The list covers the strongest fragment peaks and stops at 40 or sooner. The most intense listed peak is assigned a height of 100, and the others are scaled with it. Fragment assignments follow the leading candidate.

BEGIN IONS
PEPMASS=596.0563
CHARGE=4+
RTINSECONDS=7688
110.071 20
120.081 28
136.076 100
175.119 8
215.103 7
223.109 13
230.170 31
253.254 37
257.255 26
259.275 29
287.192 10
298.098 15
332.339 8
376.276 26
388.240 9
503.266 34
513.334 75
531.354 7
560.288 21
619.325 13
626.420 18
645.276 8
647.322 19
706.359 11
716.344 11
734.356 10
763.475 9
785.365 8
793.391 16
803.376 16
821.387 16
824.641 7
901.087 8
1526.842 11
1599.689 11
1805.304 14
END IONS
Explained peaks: 376.276: y1; 513.334: y2; 626.420: y3; 763.475: y4; 287.192: b1; 388.240: b2; 503.266: b3; 560.288: b4; 647.322: b5; 734.356: b6; 821.387: b7; 716.344: b6-H2O; 803.376: b7-H2O; 619.325: a5; 706.359: a6; 793.391: a7; 215.103: int. VD; 298.098: int. C[+57.0215]H; 110.071: immonium H; 120.081: immonium F; 136.076: immonium Y; 230.170: cleaved tag
Best candidate: [+229.1629]-GTN[+0.9840]GSSSYVDFLC[+57.0215]HIHK[+229.1629]
Probability: 0.99
Close rivals: none close
Elemental formula: C99[13C]8H163N25[15N]2O32S; Error: +3.1 ppm; Bond coverage: 11 of 16; Source protein: Protein transport protein SEC24 (MGAL_10B011576, A0A8B6CK18); Precursor neutral mass: 2380.196 Da

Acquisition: Origin (species): Mytilus galloprovincialis. Conditions of this sample: run type: fraction series; material: hemocytes; tmt mix: 5 control and 5 Vibrio splendidus infected pools; fraction: high pH fraction 6. Digestion was done with trypsin. Mass spectrometer used: LTQ Orbitrap Elite.